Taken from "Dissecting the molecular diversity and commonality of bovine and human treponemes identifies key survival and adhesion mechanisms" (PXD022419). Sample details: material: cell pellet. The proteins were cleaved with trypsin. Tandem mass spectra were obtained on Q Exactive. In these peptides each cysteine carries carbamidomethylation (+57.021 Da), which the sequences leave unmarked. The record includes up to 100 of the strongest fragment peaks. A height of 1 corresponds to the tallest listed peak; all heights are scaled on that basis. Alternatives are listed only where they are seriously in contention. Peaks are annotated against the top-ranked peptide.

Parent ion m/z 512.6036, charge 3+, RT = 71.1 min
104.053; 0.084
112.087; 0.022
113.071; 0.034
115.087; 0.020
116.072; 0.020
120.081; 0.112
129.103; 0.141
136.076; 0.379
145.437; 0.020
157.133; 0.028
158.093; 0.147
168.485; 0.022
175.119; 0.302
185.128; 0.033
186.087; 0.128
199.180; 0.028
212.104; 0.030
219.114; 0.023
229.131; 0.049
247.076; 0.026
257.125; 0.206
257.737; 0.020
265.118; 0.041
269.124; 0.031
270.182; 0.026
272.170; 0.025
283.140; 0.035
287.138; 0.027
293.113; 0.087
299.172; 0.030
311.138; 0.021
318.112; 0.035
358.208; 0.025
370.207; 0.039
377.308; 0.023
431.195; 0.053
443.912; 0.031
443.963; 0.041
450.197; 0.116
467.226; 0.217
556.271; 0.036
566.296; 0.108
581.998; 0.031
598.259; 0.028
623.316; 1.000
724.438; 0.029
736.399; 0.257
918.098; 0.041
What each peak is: 175.119 (y1) | 467.226 (y3) | 566.296 (y4) | 623.316 (y5) | 736.399 (y6) | 186.087 (b2) | 257.125 (b3) | 370.207 (b4) | 287.138 (y2-NH3) | 450.197 (y3-NH3) | 158.093 (a2) | 229.131 (a3) | 157.133 (internal AL-CO) | 185.128 (internal AL) | 247.076 (internal MD) | 265.118 (internal YE-CO) | 270.182 (internal IGV) | 293.113 (internal YE) | 318.112 (internal MDA) | 431.195 (internal ALMD) | 104.053 (imm. M) | 112.087 (imm. R-NH3) | 136.076 (imm. Y)
Ranked matches:
1. NAALMDALIGVYER, probability 99%
Formula: C67H110N18O21S | Precursor error: +4.9 ppm | Share of listed intensity explained: 79% | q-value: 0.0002